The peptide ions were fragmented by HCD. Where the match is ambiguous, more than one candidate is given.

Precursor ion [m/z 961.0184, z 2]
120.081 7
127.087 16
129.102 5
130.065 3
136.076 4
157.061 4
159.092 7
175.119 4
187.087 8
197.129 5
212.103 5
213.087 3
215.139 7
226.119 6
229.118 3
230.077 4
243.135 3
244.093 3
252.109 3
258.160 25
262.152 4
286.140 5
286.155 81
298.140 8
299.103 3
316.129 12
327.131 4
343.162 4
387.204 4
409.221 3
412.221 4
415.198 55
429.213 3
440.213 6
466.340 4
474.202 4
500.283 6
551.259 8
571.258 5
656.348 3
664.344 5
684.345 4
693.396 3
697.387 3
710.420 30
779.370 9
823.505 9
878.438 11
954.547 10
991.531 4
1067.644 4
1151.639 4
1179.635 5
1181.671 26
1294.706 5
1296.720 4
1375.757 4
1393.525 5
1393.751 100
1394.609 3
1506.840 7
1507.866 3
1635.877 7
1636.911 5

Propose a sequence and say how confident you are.
VWEIPDGGLMLPLREPV 99%

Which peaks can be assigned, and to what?
159.092 = imm W, 197.129 = y2-H2O, 213.087 = int(PD), 215.139 = y2, 230.077 = int(DGG), 243.135 = int(EI), 258.160 = a2, 286.155 = b2, 316.129 = int(WE), 327.131 = int(PDGG), 343.162 = int(DGGL), 387.204 = a3, 415.198 = b3, 429.213 = int(WEI), 440.213 = int(PDGGL), 500.283 = y4, 571.258 = int(PDGGLM), 693.396 = y6-NH3, 710.420 = y6, 779.370 = b7-H2O, 823.505 = y7, 954.547 = y8, 1181.671 = y11, 1393.751 = y13, 1506.840 = y14, 1635.877 = y15

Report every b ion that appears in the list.
b2 and b3.

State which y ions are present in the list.
y2, y4, y6, y7, y8, y11, y13, y14 and y15.

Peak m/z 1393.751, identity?
The peak at m/z 1393.751 is the ion y13, which here means the last 13 residues (PDGGLMLPLREPV), charge 1+.